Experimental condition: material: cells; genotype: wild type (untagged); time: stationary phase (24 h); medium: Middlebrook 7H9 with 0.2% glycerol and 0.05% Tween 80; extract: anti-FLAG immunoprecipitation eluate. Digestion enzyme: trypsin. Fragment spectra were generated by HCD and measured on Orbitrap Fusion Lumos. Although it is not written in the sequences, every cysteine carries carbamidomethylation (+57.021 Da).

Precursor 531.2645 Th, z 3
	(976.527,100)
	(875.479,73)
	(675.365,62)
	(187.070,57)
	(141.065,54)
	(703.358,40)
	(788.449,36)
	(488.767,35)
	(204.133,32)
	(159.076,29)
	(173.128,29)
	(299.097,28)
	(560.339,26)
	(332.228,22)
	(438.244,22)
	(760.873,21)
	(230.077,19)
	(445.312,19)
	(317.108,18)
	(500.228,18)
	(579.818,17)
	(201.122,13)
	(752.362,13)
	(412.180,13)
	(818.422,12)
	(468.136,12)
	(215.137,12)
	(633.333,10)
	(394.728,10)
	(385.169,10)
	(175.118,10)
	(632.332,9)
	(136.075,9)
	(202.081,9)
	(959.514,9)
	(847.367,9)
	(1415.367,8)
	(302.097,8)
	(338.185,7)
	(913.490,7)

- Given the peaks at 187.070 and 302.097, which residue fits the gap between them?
  Observed difference: 115.027. Matching residue: aspartate (D). Residue mass: 115.027.

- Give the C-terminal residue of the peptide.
  The residue is lysine (K).

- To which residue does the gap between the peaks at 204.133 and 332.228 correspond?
  The gap amounts to 128.095; the matching residue is lysine (K) at residue mass 128.095.

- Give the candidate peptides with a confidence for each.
  1) ADDNSITSLDDLKGK - 0.99

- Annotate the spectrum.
  - 204.133: y2
- 332.228: y3
- 445.312: y4
- 560.339: y5
- 675.365: y6
- 338.185: y6++
- 788.449: y7
- 394.728: y7++
- 875.479: y8
- 438.244: y8++
- 976.527: y9
- 488.767: y9++
- 703.358: y13++
- 760.873: y14++
- 187.070: b2
- 302.097: b3
- 579.818: y11-H2O++
- 752.362: y14-NH3++
- 159.076: a2
- 173.128: internal SI-CO
- 201.122: internal SI
- 202.081: internal NS
- 215.137: internal IT
- 230.077: internal DN
- 299.097: internal DNS-H2O
- 317.108: internal DNS

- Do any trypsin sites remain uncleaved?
  1, after K13.